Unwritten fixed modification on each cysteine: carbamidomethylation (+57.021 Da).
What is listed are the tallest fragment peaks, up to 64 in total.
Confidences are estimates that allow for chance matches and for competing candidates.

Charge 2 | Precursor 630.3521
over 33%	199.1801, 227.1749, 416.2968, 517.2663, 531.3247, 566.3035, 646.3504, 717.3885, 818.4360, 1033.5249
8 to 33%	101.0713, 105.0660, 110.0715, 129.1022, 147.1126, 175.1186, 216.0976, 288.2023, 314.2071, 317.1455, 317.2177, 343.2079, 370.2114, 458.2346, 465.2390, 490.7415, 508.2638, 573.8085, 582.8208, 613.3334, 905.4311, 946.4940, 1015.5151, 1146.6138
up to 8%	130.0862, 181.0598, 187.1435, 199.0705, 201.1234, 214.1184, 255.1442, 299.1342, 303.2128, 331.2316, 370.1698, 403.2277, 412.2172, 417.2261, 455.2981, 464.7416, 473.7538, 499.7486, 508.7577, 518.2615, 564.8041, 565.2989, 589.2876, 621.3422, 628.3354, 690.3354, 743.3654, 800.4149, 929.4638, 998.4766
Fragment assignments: y1 +K (147.1126), y2 +R (303.2128), y3 +L (416.2968), y4 +D (531.3247), y5 +N[Deamidated] (646.3504), y6 +A (717.3885), y7 +T (818.4360), y8 +Q (946.4940), y8++ (473.7538), y9 +S (1033.5249), y9++ (517.2663), y10 +L (1146.6138), y10++ (573.8085), b2 +IL (227.1749), b3 +S (314.2071), y1-H2O (129.1022), y1-NH3 (130.0862), y5-H2O (628.3354), y8-NH3 (929.4638), y8-H2O++ (464.7416), y8-NH3++ (465.2390), y9-H2O (1015.5151), y9-H2O++ (508.2638), y9-NH3++ (508.7577), y10-H2O++ (564.8041), y10-NH3++ (565.2989), a2 (199.1801), prec-H2O++ (621.3422), int(LS) (201.1234), int(SQ) (216.0976), int(SQT-H2O) (299.1342), int(SQT) (317.1455), imm. Q (101.0713)
Sequences that fit: {"ILSQTAN[Deamidated]DLRK": 0.99}
Modifications: deamidation on N7
Molecular formula: C53H94N16O19
Calculated monoisotopic mass: 1258.6881 Da
Intensity explained: 74%
Organism: Homo sapiens
Measured neutral mass: 1258.690 Da
Residues whose order the peaks leave open: none

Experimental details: The biological material was derived from Homo sapiens. Proteins were digested with trypsin. Fragmentation used: HCD.